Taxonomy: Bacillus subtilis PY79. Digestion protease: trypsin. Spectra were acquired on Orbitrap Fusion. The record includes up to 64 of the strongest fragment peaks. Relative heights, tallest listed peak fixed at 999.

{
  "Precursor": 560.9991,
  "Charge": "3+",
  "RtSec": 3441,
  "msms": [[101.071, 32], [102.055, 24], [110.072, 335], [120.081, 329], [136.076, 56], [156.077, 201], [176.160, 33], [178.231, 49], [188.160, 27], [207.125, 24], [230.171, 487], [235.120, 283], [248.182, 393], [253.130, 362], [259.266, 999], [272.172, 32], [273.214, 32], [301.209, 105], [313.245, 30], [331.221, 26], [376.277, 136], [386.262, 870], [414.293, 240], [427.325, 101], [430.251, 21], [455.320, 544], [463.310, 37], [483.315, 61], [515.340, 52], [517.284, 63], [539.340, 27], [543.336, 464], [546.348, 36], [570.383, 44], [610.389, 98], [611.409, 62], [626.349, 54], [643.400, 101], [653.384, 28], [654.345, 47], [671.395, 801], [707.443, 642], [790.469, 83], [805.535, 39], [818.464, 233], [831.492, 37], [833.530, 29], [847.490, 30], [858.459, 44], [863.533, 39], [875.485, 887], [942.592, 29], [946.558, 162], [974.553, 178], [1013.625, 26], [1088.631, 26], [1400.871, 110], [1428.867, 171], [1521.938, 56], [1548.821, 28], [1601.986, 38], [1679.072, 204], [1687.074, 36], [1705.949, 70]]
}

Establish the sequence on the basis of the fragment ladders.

Since the precursor at m/z 560.9991 has charge 3+, its neutral mass is 1679.975 Da.

Reading from the C-terminal end, the y series starts at water plus a proton (19.018):
y1 156.077: +137.059 = H
y2 253.130: +97.053 = P
y3 610.389: +357.259 = K(+229.16)
y4 707.443: +97.054 = P
y? 863.533: +156.090 = maybe R, or G + V; order not shown
From the end of the y ladder to the whole peptide (MH+): 817.45 = a gap (residues unknown)

b ladder, read from the N-terminal end, beginning with a proton (1.007):
b1 301.209: +300.202 = A with the terminal +229.16
b2 414.293: +113.084 = L/I
b3 543.336: +129.043 = E
b4 671.395: +128.059 = Q
b5 818.464: +147.069 = F
b6 875.485: +57.021 = G
b7 974.553: +99.068 = V
b9 1428.867: +454.314 = maybe K(+229.16) + P; order not shown
Gap from the last b ion to MH+ - H2O: 234.11 = maybe A + Y, or F + S, or H + P; order not shown

The spectrum is assigned to [TMT6plex]-ALEQFGVPK[TMT6plex]PH, calculated mass 1679.976 Da. These steps cannot tell L from I.

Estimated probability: 99%
Fragment annotation:
| m/z | ion |
|---|---|
| 101.071 | Q immonium |
| 102.055 | E immonium |
| 110.072 | H immonium |
| 120.081 | F immonium |
| 156.077 | y1 |
| 230.171 | whole tag |
| 235.120 | y2-H2O |
| 253.130 | y2 |
| 273.214 | a1 |
| 301.209 | b1 |
| 414.293 | b2 |
| 427.325 | int(PK[TMT6plex]-CO) |
| 455.320 | int(PK[TMT6plex]) |
| 515.340 | a3 |
| 543.336 | b3 |
| 610.389 | y3 |
| 611.409 | int(GVPK[TMT6plex]) |
| 643.400 | a4 |
| 653.384 | b4-H2O |
| 671.395 | b4 |
| 707.443 | y4 |
| 790.469 | a5 |
| 818.464 | b5 |
| 847.490 | a6 |
| 858.459 | b6-NH3 |
| 863.533 | y6 |
| 875.485 | b6 |
| 946.558 | a7 |
| 974.553 | b7 |
| 1400.871 | a9 |
| 1428.867 | b9 |